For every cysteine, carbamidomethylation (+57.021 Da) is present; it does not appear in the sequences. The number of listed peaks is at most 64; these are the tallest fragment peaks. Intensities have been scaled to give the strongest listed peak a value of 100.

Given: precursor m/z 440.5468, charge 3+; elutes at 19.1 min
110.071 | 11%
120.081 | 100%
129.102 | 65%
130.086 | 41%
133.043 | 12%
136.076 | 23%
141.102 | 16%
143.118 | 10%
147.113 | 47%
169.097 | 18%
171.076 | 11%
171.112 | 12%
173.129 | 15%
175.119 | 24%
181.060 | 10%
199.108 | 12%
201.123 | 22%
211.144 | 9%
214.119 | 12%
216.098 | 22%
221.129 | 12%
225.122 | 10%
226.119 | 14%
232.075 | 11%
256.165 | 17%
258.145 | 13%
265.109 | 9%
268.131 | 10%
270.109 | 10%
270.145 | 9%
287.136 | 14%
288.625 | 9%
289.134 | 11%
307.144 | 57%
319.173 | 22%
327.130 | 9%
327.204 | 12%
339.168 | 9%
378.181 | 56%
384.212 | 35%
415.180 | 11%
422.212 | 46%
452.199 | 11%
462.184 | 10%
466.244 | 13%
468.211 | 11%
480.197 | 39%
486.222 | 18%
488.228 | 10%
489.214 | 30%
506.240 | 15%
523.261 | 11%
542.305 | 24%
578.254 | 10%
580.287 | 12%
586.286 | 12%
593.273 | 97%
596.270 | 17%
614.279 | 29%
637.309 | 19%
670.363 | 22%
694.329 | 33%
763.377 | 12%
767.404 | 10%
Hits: {"APTSEAGLSQACK": 0.99}
Molecular formula: C53H90N16O21S; Share of listed intensity explained: 47%; Bonds covered: 10 of 12; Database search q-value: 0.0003; Source protein: Tocopherol cyclase (KIW84_050747, A0A9D5ACW0); Position in protein: 399-411; Protein's organism: Pisum sativum; Order not shown by the fragments: A1-P2, S4-E5
Annotation: 129.102 -> y1-H2O; 130.086 -> y1-NH3; 133.043 -> immonium C(cam); 141.102 -> a2; 147.113 -> y1; 169.097 -> b2; 258.145 -> GLS internal; 270.145 -> b3; 287.136 -> SQA internal; 288.625 -> y5-NH3^2; 289.134 -> y2-H2O; 307.144 -> y2; 339.168 -> b4-H2O; 378.181 -> y3; 415.180 -> PTSE internal; 468.211 -> b5-H2O; 486.222 -> b5; 488.228 -> y4-H2O; 489.214 -> y4-NH3; 506.240 -> y4; 586.286 -> a7; 593.273 -> y5; 596.270 -> b7-H2O; 614.279 -> b7; 763.377 -> y7
Likely interfering peptide: HGGGGGGFGGGGFGSR, charge 3, m/z 440.87; its peaks: 175.119 -> y1; 319.173 -> y3; 466.244 -> y4; 480.197 -> b7; 523.261 -> y5; 580.287 -> y6; 637.309 -> y7; 694.329 -> y8

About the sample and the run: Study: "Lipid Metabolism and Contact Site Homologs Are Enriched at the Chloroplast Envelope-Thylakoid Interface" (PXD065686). The sample under study is from Lathyrus oleraceus. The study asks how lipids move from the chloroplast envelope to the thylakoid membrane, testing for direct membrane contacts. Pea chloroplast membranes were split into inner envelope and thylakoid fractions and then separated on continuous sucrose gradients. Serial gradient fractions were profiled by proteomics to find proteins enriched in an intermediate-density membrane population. Recorded for this sample: material: chloroplast membrane fraction; extract: sucrose gradient membrane fraction, in-gel tryptic digest. Digestion: trypsin. The experiment used Orbitrap Eclipse as its mass spectrometer.